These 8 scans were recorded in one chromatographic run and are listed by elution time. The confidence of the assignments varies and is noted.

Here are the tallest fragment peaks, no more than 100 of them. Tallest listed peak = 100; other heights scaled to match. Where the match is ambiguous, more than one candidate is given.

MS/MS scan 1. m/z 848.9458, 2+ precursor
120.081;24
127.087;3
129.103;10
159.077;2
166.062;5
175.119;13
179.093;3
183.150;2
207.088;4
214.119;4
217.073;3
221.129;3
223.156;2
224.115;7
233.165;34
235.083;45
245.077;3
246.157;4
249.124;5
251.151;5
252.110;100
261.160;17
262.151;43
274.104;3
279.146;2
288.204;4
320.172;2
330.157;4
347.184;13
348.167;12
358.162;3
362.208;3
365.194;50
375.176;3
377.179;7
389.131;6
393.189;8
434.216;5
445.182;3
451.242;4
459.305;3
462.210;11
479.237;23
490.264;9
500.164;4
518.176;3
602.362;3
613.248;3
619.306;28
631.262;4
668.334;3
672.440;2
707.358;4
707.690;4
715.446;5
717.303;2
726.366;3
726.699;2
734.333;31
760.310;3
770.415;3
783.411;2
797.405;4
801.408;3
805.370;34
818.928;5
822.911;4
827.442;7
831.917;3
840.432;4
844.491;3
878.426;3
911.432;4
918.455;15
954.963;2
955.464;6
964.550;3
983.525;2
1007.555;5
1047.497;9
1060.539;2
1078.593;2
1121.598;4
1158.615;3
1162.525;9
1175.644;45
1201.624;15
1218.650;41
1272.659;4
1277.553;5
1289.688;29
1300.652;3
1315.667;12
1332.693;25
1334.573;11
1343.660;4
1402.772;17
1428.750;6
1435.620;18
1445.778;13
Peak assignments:
b2 252.110
b3 365.194
b2-NH3 235.083
y9 1218.650
y10 1332.693
b4 479.237
y9-NH3 1201.624
y11 1445.778
b3-H2O 347.184
y1 175.119
y10-NH3 1315.667
b3-NH3 348.167
b4-NH3 462.210
a2 224.115
y11-NH3 1428.750
y5 715.446
y7 1007.555
internal HL 251.151
prec-NH3++ 840.432
a4 451.242
y8 1121.598
y2 288.204
y6 844.491
y4 602.362
internal HL-CO 223.156
y12-NH3++ 783.411
Peptide matches: {"NHLNPNYELE[+57.0215]KLR": 0.40, "NHLNPNYELEK[+57.0215]LR": 0.35}
Too few site-determining ions to place the modification firmly.
Neutral mass: 1695.877 Da

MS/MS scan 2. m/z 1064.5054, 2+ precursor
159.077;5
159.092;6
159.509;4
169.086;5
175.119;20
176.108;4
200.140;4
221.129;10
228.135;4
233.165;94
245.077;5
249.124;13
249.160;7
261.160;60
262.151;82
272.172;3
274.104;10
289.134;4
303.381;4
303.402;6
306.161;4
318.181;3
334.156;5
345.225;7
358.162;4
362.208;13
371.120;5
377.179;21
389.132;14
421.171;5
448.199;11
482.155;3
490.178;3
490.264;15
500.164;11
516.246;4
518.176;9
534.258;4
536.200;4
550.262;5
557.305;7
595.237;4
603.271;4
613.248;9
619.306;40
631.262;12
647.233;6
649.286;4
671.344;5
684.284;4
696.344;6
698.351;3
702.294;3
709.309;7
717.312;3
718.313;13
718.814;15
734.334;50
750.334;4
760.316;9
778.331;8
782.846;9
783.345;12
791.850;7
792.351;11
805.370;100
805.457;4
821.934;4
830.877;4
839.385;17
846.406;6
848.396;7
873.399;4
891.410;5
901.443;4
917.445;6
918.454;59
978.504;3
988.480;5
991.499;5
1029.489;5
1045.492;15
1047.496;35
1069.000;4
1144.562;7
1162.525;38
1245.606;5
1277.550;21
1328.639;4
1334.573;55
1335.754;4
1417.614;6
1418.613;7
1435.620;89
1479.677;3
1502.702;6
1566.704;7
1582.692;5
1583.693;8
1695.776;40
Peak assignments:
y1 175.119
y10 1045.492
b3 448.199
y15 1566.704
y5 557.305
y3 345.225
y11 1144.562
Imm-W 159.092
y15-CH4SO 1502.702
y9 988.480
y12 1245.606
b2 334.156
y6 671.344
a2 306.161
y8 901.443
y13-CH4SO 1328.639
y14 1479.677
Peptide matches: {"WFNISSM[+15.9949]TVGSTENPDVAR at M+1": 0.90}
Modifications: oxidation on M7
Explained intensity: 9%
Neutral mass: 2126.996 Da (M+1 peak)

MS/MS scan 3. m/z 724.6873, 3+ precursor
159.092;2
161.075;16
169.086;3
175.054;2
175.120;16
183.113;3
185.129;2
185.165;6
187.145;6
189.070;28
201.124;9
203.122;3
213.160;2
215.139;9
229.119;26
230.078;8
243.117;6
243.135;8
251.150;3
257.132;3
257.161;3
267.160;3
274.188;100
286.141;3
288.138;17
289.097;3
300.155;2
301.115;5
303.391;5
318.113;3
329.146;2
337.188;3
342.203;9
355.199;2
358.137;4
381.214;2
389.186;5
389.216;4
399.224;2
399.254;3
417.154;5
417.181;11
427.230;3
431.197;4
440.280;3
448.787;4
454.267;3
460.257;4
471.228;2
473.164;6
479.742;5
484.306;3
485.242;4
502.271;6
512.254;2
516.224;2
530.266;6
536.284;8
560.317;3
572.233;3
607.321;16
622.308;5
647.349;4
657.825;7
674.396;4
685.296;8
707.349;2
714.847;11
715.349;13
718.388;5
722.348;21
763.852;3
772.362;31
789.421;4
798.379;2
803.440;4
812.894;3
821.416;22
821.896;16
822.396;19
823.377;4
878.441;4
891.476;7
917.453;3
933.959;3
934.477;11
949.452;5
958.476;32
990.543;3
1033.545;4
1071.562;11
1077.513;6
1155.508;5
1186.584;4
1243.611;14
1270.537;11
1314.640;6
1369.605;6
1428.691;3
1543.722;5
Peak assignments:
y2 274.188
y8 958.476
y14++ 772.362
b2 189.070
internal VE 229.119
y7 821.416
y6 722.348
y15++ isotope 822.396
b3 288.138
y5 607.321
y15++ 821.896
y1 175.120
a2 161.075
y11 1243.611
y13++ isotope 715.349
y13++ 714.847
b4 417.181
y9 1071.562
internal VE-CO 201.124
internal VEL 342.203
internal EL-CO 215.139
internal EL 243.135
internal N[+0.9840]N 230.078
y9++ 536.284
y12++ 657.825
y12 1314.640
internal LV-CO 185.165
a5 502.271
b5 530.266
y14 1543.722
y11++ 622.308
y8++ 479.742
a4 389.186
internal N[+0.9840]NA 301.115
y4 460.257
y16++ 878.441
y3 389.216
internal N[+0.9840]NAG 358.137
y10 1186.584
y14-NH3++ 763.852
y15-H2O++ 812.894
y2-NH3 257.161
internal IH 251.150
internal GDI 286.141
y17-H2O++ 933.959
y13 1428.691
internal LV 213.160
b5-H2O 512.254
internal VN[+0.9840]N 329.146
y8-NH3++ 471.228
Peptide matches: {"GMVELVN[+0.9840]NAGDIHVDFADVR": 0.95}
Modifications: deamidation on N7
Precursor error: +3.8 ppm
Explained intensity: 74%
Neutral mass: 2171.040 Da

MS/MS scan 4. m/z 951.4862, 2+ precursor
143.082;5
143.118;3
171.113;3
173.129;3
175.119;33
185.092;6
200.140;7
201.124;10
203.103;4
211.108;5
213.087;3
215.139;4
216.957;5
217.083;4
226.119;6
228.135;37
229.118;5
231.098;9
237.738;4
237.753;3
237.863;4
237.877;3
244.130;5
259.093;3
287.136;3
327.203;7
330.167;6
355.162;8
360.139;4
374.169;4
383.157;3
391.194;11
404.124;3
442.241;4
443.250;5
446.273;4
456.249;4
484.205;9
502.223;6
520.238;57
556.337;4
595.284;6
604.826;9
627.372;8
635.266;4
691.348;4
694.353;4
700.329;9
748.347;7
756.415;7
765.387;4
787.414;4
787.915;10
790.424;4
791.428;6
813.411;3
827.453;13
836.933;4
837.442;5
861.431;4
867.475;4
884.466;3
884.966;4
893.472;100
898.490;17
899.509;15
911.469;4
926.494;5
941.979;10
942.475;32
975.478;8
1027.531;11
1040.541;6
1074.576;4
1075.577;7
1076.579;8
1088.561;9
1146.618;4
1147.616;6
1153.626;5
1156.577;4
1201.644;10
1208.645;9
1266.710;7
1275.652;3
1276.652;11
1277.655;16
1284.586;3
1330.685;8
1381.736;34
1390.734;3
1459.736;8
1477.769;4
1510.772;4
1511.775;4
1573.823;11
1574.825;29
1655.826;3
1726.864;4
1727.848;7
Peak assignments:
y15++ 893.472
y4 520.238
internal LN 228.135
b12 1381.736
y1 175.119
prec-NH3++ 942.475
y3 391.194
a2 201.124
y10 1201.644
prec-H2O++ 941.979
internal EE-CO 231.098
y9 1088.561
b6 700.329
y8 975.478
y12 1459.736
y11 1330.685
internal LN-CO 200.140
b11 1266.710
y6 748.347
b9 1040.541
y4-H2O 502.223
b2-H2O 211.108
y14++ isotope 837.442
b2 229.118
b10 1153.626
b8 926.494
y3-NH3 374.169
y7 861.431
y15-NH3++ 884.966
b15 1726.864
y5 635.266
b4 442.241
y14++ 836.933
b13 isotope 1511.775
b13 1510.772
internal NILD 456.249
internal ES 217.083
y15-H2O++ 884.466
internal IG-CO 143.118
y14-NH3 1655.826
internal IG 171.113
b7 813.411
y2-NH3 287.136
internal EE 259.093
Peptide matches: {"DIGREEILNILDESER at M+1": 0.99}
Modifications: none
Explained intensity: 58%
Neutral mass: 1900.958 Da (M+1 peak)

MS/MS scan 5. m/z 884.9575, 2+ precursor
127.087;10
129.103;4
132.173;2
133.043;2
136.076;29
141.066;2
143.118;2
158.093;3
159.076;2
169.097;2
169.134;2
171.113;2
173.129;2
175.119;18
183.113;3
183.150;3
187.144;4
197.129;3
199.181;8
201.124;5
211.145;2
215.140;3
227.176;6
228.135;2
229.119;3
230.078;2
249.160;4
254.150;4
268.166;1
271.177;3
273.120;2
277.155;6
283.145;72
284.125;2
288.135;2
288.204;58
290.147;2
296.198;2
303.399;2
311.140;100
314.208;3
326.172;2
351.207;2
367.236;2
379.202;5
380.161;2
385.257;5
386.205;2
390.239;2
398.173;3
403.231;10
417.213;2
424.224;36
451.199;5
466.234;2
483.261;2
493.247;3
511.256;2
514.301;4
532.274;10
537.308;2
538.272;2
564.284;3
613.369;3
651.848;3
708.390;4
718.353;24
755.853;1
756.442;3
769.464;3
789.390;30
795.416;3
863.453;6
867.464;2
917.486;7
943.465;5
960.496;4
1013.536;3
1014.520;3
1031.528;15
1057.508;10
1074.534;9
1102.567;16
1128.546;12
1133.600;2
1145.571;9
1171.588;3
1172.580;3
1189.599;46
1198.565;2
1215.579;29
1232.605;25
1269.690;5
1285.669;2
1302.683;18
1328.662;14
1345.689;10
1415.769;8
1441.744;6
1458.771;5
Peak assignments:
b2 311.140
a2 283.145
y2 288.204
b3 424.224
y6 789.390
Imm-Y 136.076
y10-NH3 1215.579
y10 1232.605
y5 718.353
y1 175.119
y11-NH3 1328.662
y9-NH3 1128.546
y4 532.274
y3 403.231
y11 1345.689
y8-NH3 1057.508
y8 1074.534
y9 1145.571
internal LL-CO 199.181
internal YL 277.155
internal LL 227.176
y12-NH3 1441.744
y7-NH3 943.465
internal LS 201.124
y12 1458.771
internal YL-CO 249.160
y7 960.496
internal LLS 314.208
internal DL 229.119
internal LS-H2O 183.113
y1-NH3 158.093
y9-H2O++ 564.284
y2-NH3 271.177
b4 537.308
internal LLS-H2O 296.198
internal YLL 390.239
internal SA 159.076
y3-NH3 386.205
internal SAN 273.120
internal LS-CO 173.129
internal SA-H2O 141.066
Peptide matches: {"FYLLSANK[+43.0058]AWEDLR": 0.90}
Modifications: carbamylation on K8
Precursor error: +3.4 ppm
Explained intensity: 70%
Neutral mass: 1767.900 Da

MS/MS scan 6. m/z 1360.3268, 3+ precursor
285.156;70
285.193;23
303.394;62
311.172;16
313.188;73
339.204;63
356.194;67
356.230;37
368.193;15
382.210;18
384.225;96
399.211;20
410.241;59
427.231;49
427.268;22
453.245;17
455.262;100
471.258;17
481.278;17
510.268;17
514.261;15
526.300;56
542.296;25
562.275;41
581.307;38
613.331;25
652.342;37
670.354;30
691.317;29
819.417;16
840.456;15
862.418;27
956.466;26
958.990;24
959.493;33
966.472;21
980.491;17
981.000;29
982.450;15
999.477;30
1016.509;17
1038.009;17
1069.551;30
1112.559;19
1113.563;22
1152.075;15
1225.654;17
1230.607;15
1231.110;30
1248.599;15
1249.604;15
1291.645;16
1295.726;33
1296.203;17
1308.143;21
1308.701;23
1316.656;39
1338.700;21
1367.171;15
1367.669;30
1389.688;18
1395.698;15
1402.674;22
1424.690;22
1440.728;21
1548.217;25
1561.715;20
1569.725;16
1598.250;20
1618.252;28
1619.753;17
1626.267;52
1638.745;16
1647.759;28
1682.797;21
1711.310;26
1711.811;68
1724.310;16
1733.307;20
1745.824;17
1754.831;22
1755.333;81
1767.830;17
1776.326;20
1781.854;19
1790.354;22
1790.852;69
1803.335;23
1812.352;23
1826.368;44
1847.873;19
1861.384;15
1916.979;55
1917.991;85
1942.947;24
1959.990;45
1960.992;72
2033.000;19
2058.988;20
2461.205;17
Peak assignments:
b6 455.262
b5 384.225
y15 isotope 1917.991
b4 313.188
internal AAAA 285.156
b7 526.300
y15 1916.979
y4 562.275
b9-H2O 652.342
a5 356.230
y15++ isotope 959.493
y21++ isotope 1231.110
y8 1069.551
b9 670.354
y5 691.317
y7 956.466
b8 613.331
y15++ 958.990
a4 285.193
a6 427.268
y3 399.211
b18 1619.753
y16++ 1016.509
y6 819.417
y21++ 1230.607
Peptide matches: {"AAVAAAASGISVC[+57.0215]M[+15.9949]ATGNSNAGVN[+0.9840]GWYLSQLLHKEYHSR": 0.90}
Modifications: carbamidomethylation on C13, oxidation on M14 and deamidation on N24
Precursor error: +3.9 ppm
Explained intensity: 33%
Neutral mass: 4077.959 Da

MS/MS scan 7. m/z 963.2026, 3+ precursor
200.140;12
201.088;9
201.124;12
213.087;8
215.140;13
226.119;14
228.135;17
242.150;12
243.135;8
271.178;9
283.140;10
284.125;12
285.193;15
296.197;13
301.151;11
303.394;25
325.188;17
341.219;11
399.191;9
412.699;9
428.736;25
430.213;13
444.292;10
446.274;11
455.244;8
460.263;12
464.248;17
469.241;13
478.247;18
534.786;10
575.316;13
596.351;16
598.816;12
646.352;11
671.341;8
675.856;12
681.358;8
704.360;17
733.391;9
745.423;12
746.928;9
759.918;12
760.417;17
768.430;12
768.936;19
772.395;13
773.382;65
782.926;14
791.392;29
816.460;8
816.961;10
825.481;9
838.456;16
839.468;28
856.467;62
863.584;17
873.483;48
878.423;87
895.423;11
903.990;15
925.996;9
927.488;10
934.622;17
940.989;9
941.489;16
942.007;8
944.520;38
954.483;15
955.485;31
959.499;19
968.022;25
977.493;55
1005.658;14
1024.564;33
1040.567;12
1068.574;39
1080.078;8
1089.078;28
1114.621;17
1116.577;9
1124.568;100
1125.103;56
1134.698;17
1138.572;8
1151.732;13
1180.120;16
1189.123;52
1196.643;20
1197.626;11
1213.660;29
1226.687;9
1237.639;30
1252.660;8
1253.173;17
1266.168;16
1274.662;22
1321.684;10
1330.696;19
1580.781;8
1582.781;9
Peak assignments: no ion series assigned
Peptide matches: none found
Neutral mass: 2886.586 Da

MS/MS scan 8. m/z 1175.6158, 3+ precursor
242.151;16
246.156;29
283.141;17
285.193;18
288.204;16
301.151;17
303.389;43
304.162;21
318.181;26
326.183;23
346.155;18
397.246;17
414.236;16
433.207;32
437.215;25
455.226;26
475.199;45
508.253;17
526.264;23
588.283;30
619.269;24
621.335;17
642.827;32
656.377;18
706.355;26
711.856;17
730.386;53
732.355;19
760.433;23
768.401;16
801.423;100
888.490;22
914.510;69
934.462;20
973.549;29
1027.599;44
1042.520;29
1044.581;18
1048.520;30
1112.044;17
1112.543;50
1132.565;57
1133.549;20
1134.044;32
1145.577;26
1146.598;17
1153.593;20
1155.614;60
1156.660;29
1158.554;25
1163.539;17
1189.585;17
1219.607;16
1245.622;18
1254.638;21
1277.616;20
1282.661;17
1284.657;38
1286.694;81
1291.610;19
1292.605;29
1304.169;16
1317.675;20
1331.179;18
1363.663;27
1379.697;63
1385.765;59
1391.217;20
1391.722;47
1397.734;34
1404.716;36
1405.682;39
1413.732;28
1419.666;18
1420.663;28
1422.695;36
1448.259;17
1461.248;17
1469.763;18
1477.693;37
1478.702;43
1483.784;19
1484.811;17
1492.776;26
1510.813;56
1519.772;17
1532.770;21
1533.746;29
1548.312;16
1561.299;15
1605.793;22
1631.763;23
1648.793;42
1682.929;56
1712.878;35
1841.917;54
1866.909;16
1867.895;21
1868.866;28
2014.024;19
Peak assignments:
y7 801.423
y11 1286.694
y8 914.510
b11 1155.614
y12 1385.765
b14 1510.813
y15 1682.929
b17 1841.917
y6 730.386
y9 1027.599
b12 1284.657
b16 1712.878
b13 1397.734
b12++ 642.827
y2 246.156
b10 1042.520
y18 2014.024
internal PTVV 397.246
b3 242.151
Peptide matches: {"ALGAESDREIIELISDEPTVVMQLIANLQEAR at M+1": 0.99}
Modifications: none
Explained intensity: 31%
Neutral mass: 3523.826 Da (M+1 peak)

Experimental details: The origin of the sample is Methanococcus maripaludis. The study asks which genes and proteins of the methanogenic archaeon Methanococcus maripaludis respond to selenium supply. Five replicate cultures grown with selenite (culture 0) were serially passaged eight times in selenium-free medium (cultures 1 to 8), and the proteome and transcriptome of selenium-adequate and selenium-depleted cells were compared. Selenium sources and putative transporter mutants were further tested with a reporter strain. Cell pellets lysed in urea/thiourea, reduced with DTT, alkylated with iodoacetamide, trypsin digested, ZipTip C18 desalted; nanoLC on Acclaim PepMap C18 with label-free DDA on a Q Exactive HF via NanoMate. The sample: strain: JJ (DSM 2067); genome: CP026606; material: cells; medium: McSe medium. Peptides were generated by digestion with trypsin. Dissociation method: HCD.